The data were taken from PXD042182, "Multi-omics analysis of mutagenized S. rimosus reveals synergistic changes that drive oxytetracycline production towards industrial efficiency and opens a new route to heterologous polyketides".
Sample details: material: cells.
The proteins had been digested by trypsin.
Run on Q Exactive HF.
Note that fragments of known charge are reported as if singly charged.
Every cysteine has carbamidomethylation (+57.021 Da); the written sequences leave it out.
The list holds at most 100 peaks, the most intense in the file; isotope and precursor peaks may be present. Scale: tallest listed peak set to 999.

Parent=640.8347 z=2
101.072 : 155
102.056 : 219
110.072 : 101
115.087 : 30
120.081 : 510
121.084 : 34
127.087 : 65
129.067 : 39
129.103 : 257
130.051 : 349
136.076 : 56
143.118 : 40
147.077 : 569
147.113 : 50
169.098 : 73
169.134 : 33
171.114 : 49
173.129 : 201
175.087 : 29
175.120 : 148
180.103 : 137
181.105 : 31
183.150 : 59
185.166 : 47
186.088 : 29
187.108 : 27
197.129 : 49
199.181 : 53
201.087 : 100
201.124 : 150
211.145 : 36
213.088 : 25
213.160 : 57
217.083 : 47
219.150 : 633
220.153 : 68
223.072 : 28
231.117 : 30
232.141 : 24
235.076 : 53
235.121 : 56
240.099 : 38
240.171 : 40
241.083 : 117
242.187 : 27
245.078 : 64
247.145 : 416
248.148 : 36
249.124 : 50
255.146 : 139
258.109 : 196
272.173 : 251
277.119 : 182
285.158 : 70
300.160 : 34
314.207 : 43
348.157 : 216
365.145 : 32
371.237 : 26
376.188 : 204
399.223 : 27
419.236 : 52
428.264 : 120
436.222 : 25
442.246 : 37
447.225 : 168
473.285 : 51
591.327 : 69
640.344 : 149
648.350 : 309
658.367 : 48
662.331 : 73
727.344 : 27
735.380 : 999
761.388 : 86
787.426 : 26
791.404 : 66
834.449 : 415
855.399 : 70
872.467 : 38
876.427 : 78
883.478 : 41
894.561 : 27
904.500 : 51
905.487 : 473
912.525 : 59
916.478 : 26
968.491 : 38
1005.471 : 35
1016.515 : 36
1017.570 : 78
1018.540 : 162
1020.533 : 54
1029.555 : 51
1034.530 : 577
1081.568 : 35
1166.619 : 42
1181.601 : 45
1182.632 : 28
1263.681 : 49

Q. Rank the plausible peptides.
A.
- VFEAVSGYGVPR (99%)

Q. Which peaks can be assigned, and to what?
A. 175.120 = y1, 272.173 = y2, 428.264 = y4, 591.327 = y5, 648.350 = y6, 735.380 = y7, 834.449 = y8, 905.487 = y9, 1034.530 = y10, 1181.601 = y11, 247.145 = b2, 376.188 = b3, 447.225 = b4, 255.146 = y2-NH3, 1016.515 = y10-H2O, 219.150 = a2, 143.118 = AV-CO internal, 169.098 = VS-H2O internal, 169.134 = VP-CO internal, 171.114 = AV internal, 187.108 = VS internal, 197.129 = VP internal, 201.087 = EA internal, 249.124 = FE-CO internal, 277.119 = FE internal, 348.157 = FEA internal, 365.145 = SGYG internal, 102.056 = immonium E, 120.081 = immonium F, 136.076 = immonium Y, 121.084 = immonium F 13C, 220.153 = a2 13C, 248.148 = b2 13C